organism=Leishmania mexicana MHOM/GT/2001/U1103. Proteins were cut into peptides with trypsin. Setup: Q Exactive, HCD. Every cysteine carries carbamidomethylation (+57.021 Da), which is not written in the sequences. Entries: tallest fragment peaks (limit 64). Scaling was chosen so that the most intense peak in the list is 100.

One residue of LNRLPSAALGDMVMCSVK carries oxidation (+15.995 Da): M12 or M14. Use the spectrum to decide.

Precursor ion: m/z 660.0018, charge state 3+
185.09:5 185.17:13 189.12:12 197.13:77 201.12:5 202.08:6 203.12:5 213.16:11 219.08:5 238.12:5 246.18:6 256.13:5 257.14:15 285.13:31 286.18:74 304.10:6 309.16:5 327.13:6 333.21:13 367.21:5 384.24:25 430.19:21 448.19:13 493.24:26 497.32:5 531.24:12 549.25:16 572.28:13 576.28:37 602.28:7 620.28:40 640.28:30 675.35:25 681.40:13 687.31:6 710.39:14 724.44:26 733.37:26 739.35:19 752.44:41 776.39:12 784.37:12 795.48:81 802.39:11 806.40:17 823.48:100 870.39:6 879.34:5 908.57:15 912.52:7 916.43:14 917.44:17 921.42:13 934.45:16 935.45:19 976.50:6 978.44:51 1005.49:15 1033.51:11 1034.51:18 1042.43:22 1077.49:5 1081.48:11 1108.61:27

Looking at y5 at 640.28 and y6 at 739.35, the match is with M14, not with M12. The modification is assigned to M14: LNRLPSAALGDMVM[+15.9949]CSVK.

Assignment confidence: 99%
Peak labels: 246.18: y2, 333.21: y3, 493.24: y4, 640.28: y5, 739.35: y6, 870.39: y7, 1042.43: y9, 384.24: b3, 497.32: b4, 681.40: b6, 752.44: b7, 823.48: b8, 1108.61: b11, 238.12: y4-18^2, 576.28: y5-64, 675.35: y6-64, 921.42: y8-64, 978.44: y9-64, 367.21: b3-17, 724.44: a7, 795.48: a8, 256.13: internal PSA, 304.10: internal GDM